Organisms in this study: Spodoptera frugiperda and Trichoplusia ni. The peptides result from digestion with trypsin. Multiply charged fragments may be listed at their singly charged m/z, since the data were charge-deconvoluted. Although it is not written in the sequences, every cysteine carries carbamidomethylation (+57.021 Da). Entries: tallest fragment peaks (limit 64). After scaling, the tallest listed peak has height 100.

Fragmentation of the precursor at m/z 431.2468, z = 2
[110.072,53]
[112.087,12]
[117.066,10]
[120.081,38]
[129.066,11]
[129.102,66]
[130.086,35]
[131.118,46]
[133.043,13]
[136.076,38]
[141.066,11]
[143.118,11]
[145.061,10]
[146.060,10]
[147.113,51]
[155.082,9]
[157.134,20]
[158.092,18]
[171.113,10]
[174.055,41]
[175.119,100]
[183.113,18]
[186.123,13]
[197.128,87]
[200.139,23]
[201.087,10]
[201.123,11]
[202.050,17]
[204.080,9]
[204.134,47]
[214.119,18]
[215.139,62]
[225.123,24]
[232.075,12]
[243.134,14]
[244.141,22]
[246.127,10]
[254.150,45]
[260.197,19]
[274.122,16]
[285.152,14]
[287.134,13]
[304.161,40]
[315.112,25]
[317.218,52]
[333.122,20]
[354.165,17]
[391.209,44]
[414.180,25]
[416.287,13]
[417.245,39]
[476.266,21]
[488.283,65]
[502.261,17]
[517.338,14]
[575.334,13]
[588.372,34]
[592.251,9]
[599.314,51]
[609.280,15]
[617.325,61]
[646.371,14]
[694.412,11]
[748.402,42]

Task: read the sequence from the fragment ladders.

Charge 2+ and m/z 431.2468 put the neutral mass of the precursor at 860.479 Da.

y series | from C-terminus | start H2O + H+ (19.018):
y1 147.113: +128.095 = K
y2 204.134: +57.021 = G
y3 317.218: +113.084 = L/I
y4 416.287: +99.069 = V
y5 517.338: +101.051 = T
y6 588.372: +71.034 = A
y7 748.402: +160.030 = C(+57.02)
Delta mass, final y ion to intact peptide (MH+): 113.08 = L/I

Matched peptide: ICATVLGK. Calculated mass: 860.479 Da. Caveat: nothing in these steps tells L from I.

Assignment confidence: 99%
Peak assignments: y1 (147.113); y2 (204.134); y3 (317.218); y4 (416.287); y5 (517.338); y6 (588.372); y7 (748.402); b2 (274.122); y1-18 (129.102); y1-17 (130.086); y2-18 (186.123); a2 (246.127); Imm-C(cam) (133.043)